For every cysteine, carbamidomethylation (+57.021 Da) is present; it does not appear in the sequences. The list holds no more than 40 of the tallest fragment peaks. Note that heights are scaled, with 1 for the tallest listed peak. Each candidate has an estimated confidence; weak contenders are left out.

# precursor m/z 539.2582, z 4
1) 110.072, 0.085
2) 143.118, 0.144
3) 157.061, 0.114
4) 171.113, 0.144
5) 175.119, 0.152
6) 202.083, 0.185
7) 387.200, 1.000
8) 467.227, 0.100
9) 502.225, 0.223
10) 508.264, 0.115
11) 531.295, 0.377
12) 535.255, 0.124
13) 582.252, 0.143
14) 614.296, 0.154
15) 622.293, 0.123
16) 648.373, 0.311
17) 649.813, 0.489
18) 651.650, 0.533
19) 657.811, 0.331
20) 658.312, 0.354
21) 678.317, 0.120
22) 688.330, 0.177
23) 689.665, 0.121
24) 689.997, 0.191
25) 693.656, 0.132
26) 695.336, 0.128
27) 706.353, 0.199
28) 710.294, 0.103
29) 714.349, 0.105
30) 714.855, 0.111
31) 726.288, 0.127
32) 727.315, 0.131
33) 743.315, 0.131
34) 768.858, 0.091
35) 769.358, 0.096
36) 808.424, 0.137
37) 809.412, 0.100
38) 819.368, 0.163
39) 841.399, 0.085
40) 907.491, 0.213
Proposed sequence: SNGM[Oxidation]HSLIATGHLMSVDPDR
Match probability: 0.98
Mods: oxidation on M4 | Chemical formula: C88H144N28O31S2 | Precursor mass error: +2.0 ppm | Explained intensity: 55% | Bonds covered: 12 of 19 | Species: Homo sapiens | Order taken from the database: G3-L7, T10-G11, H12-L13, S15-V16
Peak identities:
1) 110.072, 0.085 [immonium H]
2) 143.118, 0.144 [n/a]
3) 157.061, 0.114 [n/a]
4) 171.113, 0.144 [n/a]
5) 175.119, 0.152 [y1]
6) 202.083, 0.185 [b2]
7) 387.200, 1.000 [y3]
8) 467.227, 0.100 [n/a]
9) 502.225, 0.223 [y4]
10) 508.264, 0.115 [n/a]
11) 531.295, 0.377 [n/a]
12) 535.255, 0.124 [y9++]
13) 582.252, 0.143 [n/a]
14) 614.296, 0.154 [y11++]
15) 622.293, 0.123 [b18+++]
16) 648.373, 0.311 [n/a]
17) 649.813, 0.489 [y12++]
18) 651.650, 0.533 [y18+++]
19) 657.811, 0.331 [n/a]
20) 658.312, 0.354 [n/a]
21) 678.317, 0.120 [n/a]
22) 688.330, 0.177 [y6]
23) 689.665, 0.121 [y19+++]
24) 689.997, 0.191 [y19+++ M+1]
25) 693.656, 0.132 [n/a]
26) 695.336, 0.128 [n/a]
27) 706.353, 0.199 [y13++]
28) 710.294, 0.103 [n/a]
29) 714.349, 0.105 [n/a]
30) 714.855, 0.111 [n/a]
31) 726.288, 0.127 [b7-NH3]
32) 727.315, 0.131 [n/a]
33) 743.315, 0.131 [b7]
34) 768.858, 0.091 [b15-NH3++]
35) 769.358, 0.096 [b15-NH3++ M+1]
36) 808.424, 0.137 [n/a]
37) 809.412, 0.100 [n/a]
38) 819.368, 0.163 [y7]
39) 841.399, 0.085 [n/a]
40) 907.491, 0.213 [n/a]

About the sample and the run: The sample was obtained from Homo sapiens. Peptides were produced with trypsin as the protease. Fragment ions were generated by HCD.